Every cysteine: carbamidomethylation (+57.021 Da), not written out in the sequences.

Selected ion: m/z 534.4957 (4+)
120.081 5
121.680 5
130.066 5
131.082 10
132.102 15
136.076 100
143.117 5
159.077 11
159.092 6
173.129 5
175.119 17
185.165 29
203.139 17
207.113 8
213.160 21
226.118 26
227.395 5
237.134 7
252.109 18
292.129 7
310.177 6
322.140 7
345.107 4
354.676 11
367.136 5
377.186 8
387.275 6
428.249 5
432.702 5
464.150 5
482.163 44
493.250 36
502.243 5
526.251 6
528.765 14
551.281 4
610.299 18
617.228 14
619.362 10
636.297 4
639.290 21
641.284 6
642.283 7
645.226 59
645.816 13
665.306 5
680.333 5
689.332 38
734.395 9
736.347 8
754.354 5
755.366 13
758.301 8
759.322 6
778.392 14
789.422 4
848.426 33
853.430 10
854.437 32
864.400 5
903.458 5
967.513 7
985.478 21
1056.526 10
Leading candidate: HNDDYLSAYAHNDTMLVR
Reliability: secure
PTMs: none
Chemical formula: C91H135N27O31S
Calculated monoisotopic mass: 2133.9538 Da
Precursor mass error: -0.1 ppm
Explained intensity: 62%
Bond coverage: 13 of 17
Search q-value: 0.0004
Source protein: Murein hydrolase activator NlpD (nlpD, P0ADA3)
Organism: Escherichia coli
Observed mass: 2133.954 Da
Fragment assignments:
  131.082 internal-SA-CO
  136.076 imm. Y
  159.077 internal-SA
  175.119 y1
  185.165 internal-LV-CO
  213.160 internal-LV
  252.109 b2
  322.140 internal-SAY
  345.107 internal-NDD
  367.136 b3
  387.275 y3
  464.150 b4-H2O
  482.163 b4
  493.250 y8^2
  528.765 y9^2
  610.299 y10^2
  617.228 a5
  619.362 y5
  645.226 b5
  645.816 y11^2
  680.333 y12-H2O^2
  689.332 y12^2
  848.426 y7
  985.478 y8
  1056.526 y9

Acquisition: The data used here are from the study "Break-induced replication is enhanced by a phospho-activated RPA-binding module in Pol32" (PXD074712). Species in the dataset: Escherichia coli and Saccharomyces cerevisiae. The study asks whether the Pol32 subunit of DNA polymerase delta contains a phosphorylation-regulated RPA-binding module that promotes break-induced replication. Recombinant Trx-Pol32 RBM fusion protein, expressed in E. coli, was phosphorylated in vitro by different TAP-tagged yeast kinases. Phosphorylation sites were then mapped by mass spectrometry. The digestion used trypsin. Instrument: Orbitrap Exploris 480; fragmentation: HCD.